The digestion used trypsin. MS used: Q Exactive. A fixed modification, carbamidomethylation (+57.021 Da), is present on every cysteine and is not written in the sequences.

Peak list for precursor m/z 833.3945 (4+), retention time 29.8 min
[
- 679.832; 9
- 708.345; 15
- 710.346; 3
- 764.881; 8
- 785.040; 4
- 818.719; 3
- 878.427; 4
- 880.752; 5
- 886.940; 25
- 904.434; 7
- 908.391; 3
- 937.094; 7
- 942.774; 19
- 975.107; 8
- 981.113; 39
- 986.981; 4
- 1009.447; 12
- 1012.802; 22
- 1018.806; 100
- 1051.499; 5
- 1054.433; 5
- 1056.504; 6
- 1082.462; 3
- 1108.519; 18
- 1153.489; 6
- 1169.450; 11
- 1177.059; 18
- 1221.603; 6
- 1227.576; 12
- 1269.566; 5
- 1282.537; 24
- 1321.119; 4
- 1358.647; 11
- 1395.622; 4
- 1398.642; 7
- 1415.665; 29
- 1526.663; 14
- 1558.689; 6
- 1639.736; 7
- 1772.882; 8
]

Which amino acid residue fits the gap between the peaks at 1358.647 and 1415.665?
Measured gap 57.018 versus residue mass 57.021: a match to glycine (G).

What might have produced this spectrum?
YIIDGEWTHNEAEPFIGPNKDGHTNNYAK, probability 0.99

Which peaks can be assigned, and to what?
| m/z | ion |
|---|---|
| 679.832 | y12^2+ |
| 708.345 | y13^2+ |
| 710.346 | y6 |
| 764.881 | y14^2+ |
| 785.040 | y21^3+ |
| 818.719 | y22^3+ |
| 878.427 | y16-NH3^2+ |
| 880.752 | y23^3+ |
| 886.940 | y16^2+ |
| 904.434 | y8 |
| 942.774 | y25^3+ |
| 981.113 | y26^3+ |
| 986.981 | y18^2+ |
| 1018.806 | y27^3+ |
| 1051.499 | y19^2+ |
| 1056.504 | y28^3+ |
| 1108.519 | y20^2+ |
| 1177.059 | y21^2+ |
| 1227.576 | y22^2+ |
| 1358.647 | y12 |
| 1398.642 | y13-NH3 |
| 1415.665 | y13 |
| 1558.689 | b13 |
| 1772.882 | y16 |

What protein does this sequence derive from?
Phosphoglucan phosphatase DSP4, chloroplastic (DSP4, Q9FEB5), residues 308 to 336 (other genes whose proteins hold it: 3).

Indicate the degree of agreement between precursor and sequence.
m/z calculated: 833.3917. Resulting error: +3.3 ppm.

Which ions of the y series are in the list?
y6, y8, y12, y13, y14, y16, y18, y19, y20, y21, y22, y23, y25, y26, y27 and y28.